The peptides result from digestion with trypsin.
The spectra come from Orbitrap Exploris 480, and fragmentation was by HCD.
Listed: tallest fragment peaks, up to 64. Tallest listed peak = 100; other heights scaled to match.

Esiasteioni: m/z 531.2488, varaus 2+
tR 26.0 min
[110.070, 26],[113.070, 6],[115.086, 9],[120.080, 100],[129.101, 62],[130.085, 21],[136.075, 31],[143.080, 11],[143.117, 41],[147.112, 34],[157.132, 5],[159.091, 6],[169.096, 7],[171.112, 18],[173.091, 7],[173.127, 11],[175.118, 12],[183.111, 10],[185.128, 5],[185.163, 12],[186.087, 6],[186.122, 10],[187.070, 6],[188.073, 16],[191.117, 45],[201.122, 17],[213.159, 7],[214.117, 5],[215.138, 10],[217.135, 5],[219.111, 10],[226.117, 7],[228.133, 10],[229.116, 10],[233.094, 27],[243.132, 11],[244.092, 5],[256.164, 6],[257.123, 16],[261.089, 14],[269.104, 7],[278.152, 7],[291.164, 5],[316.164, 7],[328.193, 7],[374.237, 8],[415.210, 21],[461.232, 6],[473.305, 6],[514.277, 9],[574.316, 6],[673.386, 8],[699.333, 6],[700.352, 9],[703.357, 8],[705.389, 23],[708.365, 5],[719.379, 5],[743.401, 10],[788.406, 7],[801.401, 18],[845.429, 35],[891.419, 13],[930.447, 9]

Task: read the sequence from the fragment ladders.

Neutral precursor mass: 1060.483 Da, from m/z 531.2488 at charge 2+.

y ions, from the C-terminus, starting at water plus a proton (19.018):
y1 147.112: +128.094 = K
y2 278.152: +131.040 = M
y3 415.210: +137.058 = H
y4 514.277: +99.067 = V
y5 700.352: +186.075 = W
y6 801.401: +101.049 = T
y7 930.447: +129.046 = E
Last y ion to MH+: 131.04 = M

The spectrum matches METWVHMK, whose calculated mass is 1060.483 Da.

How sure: 99%
Peak assignments:
110.070: immonium H
129.101: y1-H2O
130.085: y1-NH3
147.112: y1
159.091: immonium W
233.094: a2
261.089: b2
278.152: y2
415.210: y3
514.277: y4
700.352: y5
801.401: y6
930.447: y7